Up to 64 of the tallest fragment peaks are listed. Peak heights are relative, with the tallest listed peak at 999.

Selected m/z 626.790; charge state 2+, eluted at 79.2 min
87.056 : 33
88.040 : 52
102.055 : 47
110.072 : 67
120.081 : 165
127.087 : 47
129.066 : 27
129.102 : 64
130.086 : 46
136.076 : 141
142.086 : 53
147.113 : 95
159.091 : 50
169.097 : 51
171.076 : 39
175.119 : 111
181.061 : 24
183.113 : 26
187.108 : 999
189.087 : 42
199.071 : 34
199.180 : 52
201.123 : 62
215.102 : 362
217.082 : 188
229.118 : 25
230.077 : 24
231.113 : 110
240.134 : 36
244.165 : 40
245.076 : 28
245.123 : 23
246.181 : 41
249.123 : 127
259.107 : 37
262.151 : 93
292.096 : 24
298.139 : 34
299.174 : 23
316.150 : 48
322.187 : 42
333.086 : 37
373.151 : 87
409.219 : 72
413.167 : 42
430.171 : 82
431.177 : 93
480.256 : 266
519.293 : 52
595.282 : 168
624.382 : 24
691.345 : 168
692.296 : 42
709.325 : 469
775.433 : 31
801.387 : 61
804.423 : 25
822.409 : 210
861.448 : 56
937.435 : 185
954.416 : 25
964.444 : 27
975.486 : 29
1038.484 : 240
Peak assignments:
175.119	y1
262.151	y2
409.219	y3
480.256	y4
595.282	y5
709.325	y6
822.409	y7
937.435	y8
1038.484	y9
215.102	b2
316.150	b3
431.177	b4
245.123	y2-NH3
692.296	y6-NH3
298.139	b3-H2O
413.167	b4-H2O
88.040	a1
187.108	a2
183.113	VT-H2O internal
189.087	TD-CO internal
199.071	TD-H2O internal
201.123	VT internal
217.082	TD internal
229.118	DI internal
230.077	ND internal
87.056	Imm-N
120.081	Imm-F
Call: DVTDINDAFSR (prob. 90%)
Formula: C52H81N15O21 | Share of listed intensity explained: 67% | Observed mass: 1251.565 Da | Stretches of unproven order: D1-V2
Apparently also in the isolation window: EFNGLGDC[Carbamidomethyl]LVK, charge 2, m/z 626.31; its peaks: y1 147.113, y2 246.181, y4 519.293, y6 691.345, y7 804.423, y8 861.448, y9 975.486

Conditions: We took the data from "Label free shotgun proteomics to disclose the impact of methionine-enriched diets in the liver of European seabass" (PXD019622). Material from Dicentrarchus labrax was analysed. The sample: material: liver; time: 85 days of feeding. The protein sample was treated with trypsin for digestion. Mass spectrometer: Q Exactive.